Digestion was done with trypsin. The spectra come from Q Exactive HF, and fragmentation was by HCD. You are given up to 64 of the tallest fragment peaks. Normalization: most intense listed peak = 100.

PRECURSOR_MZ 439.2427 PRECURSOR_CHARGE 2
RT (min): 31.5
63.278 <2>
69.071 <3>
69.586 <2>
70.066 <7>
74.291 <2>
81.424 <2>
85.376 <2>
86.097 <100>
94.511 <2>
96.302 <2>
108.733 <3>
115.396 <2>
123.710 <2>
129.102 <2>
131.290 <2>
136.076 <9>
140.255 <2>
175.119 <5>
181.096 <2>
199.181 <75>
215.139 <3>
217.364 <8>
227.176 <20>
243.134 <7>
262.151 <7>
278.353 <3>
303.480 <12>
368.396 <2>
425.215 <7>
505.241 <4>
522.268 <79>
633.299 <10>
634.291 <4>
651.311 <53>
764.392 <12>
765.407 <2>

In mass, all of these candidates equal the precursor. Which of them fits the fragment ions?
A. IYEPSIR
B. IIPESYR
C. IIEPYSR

C, i.e. IIEPYSR. Matched b and y fragment ions: 2 for A, 5 for B and 7 for C.

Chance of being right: 99%
Fragment annotation:
70.066,immonium P
86.097,immonium L/I
136.076,immonium Y
175.119,y1+
199.181,a2+
215.139,internal-IE-CO
227.176,b2+
243.134,internal-IE
262.151,y2+
425.215,y3+
505.241,y4-NH3+
522.268,y4+
633.299,y5-H2O+
651.311,y5+
764.392,y6+